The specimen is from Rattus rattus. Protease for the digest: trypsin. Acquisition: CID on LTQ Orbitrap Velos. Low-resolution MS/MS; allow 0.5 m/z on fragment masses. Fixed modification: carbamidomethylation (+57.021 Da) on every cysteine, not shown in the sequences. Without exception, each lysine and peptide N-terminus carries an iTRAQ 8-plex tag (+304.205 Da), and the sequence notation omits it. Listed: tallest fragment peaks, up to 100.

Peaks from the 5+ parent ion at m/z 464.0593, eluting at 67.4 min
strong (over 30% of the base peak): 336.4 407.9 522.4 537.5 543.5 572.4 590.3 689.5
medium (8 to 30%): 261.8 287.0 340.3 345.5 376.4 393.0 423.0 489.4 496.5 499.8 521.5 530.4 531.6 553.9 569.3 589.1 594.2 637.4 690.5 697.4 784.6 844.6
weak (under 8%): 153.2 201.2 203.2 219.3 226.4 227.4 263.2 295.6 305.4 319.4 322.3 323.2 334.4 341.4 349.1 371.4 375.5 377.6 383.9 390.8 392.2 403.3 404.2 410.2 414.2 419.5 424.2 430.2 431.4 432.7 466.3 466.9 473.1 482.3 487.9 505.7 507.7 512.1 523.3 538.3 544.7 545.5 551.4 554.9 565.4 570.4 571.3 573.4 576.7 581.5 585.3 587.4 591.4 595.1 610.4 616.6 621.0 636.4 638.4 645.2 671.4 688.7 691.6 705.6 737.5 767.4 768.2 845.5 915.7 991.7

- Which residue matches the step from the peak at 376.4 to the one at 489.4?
  Peak-to-peak difference 113.0; matches leucine or isoleucine (L/I), residue mass 113.1.

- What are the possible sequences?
    ALTVPELTQQM(ox)FDAK, 99%

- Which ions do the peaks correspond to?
  y2 2+ = 261.8, b4 2+ = 345.5, b1 = 376.4, y4 2+ = 393.0, b2 = 489.4, y2 = 522.4, y2 isotope = 523.3, y6 2+ = 530.4, b3-H2O = 572.4, b3-H2O isotope = 573.4, y7 2+ = 594.2, y3 = 637.4, y3 isotope = 638.4, b4 = 689.5, b4 isotope = 690.5, y4 = 784.6

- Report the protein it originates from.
  Tubulin beta-3 chain (Tubb3, Q4QRB4, Rattus norvegicus), residues 283 to 297 (shared; other genes: 4).

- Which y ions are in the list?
  y2, y3, y4, y6 and y7.

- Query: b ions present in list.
  b1, b2 and b4.